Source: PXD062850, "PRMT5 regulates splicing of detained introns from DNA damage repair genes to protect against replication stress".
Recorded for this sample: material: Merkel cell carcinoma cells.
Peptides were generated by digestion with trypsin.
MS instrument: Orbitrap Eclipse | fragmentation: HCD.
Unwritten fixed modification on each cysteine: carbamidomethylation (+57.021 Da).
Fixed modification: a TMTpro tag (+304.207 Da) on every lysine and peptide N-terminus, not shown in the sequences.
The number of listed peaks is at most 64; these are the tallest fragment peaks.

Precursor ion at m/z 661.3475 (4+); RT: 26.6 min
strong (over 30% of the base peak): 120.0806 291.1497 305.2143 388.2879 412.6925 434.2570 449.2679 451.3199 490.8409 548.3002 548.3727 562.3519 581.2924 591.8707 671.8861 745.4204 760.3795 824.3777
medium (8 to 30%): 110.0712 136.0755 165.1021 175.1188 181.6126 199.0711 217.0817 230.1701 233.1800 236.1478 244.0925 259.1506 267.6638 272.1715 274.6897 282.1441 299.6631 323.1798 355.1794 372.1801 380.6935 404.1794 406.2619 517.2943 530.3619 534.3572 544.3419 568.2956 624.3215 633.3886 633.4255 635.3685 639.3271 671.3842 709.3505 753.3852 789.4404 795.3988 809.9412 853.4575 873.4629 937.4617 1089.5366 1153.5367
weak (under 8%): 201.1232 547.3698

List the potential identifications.
EM(+15.99)QDLSEFCSDKPK
Estimated confidence: 99%

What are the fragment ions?
451.3199 = y1, 548.3727 = y2, 274.6897 = y2^2+, 490.8409 = y3^2+, 591.8707 = y5^2+, 671.8861 = y6^2+, 745.4204 = y7^2+, 809.9412 = y8^2+, 853.4575 = y9^2+, 434.2570 = b1, 581.2924 = b2, 709.3505 = b3, 824.3777 = b4, 937.4617 = b5, 1153.5367 = b7, 530.3619 = y2-H2O, 517.2943 = b2-CH4SO, 760.3795 = b4-CH4SO, 873.4629 = b5-CH4SO, 1089.5366 = b7-CH4SO, 406.2619 = a1, 199.0711 = int SE-H2O, 201.1232 = int LS, 217.0817 = int SE, 244.0925 = int QD, 635.3685 = int SDK, 795.3988 = int CSDK, 120.0806 = imm. F, 305.2143 = cleaved tag

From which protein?
PAT complex subunit CCDC47 (CCDC47, Q96A33), residues 275 to 288.

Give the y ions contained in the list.
y1, y2, y3, y5, y6, y7, y8 and y9.

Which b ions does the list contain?
b1, b2, b3, b4, b5 and b7.